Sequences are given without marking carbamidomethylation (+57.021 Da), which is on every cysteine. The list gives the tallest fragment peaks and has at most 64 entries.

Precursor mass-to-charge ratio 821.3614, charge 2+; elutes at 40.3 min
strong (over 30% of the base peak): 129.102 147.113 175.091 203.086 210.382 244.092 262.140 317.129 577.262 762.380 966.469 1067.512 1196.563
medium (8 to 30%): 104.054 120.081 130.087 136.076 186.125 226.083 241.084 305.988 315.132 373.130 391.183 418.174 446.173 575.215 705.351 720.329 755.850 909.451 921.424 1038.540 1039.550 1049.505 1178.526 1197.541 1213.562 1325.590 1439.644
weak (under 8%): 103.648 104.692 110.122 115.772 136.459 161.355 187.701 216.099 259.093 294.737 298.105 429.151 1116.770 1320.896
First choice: MANEETGFGKWEDK
Confidence: secure
Monoisotopic mass: 1640.7141 Da | From protein: Ethanolamine acetaldehyde oxydoreductase (eutE, Q187M7) | Taxon: Clostridioides difficile
Peak labels:
1067.512,y9
966.469,y8
577.262,y4
262.140,y2
762.380,y6
175.091,a2
129.102,y1-H2O
317.129,b3
244.092,internal NE
1196.563,y10
203.086,b2
147.113,y1
104.054,imm. M
755.850,y13^2
186.125,internal GK
909.451,y7
130.087,y1-NH3
446.173,b4
1325.590,y11
705.351,y5
315.132,internal ANE
720.329,y12^2
1439.644,y12
1049.505,y9-H2O
575.215,b5
120.081,imm. F
391.183,y3
226.083,internal NE-H2O
418.174,a4
241.084,internal EE-H2O
259.093,internal EE
429.151,b4-NH3
216.099,internal NE-CO

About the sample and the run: Sample origin: Clostridioides difficile 630. Conditions of this sample: strain: 630; material: spores; extract: total spore proteins, urea 8 M. Protease for the digest: trypsin. Instrument = Q Exactive HF; fragmentation = HCD.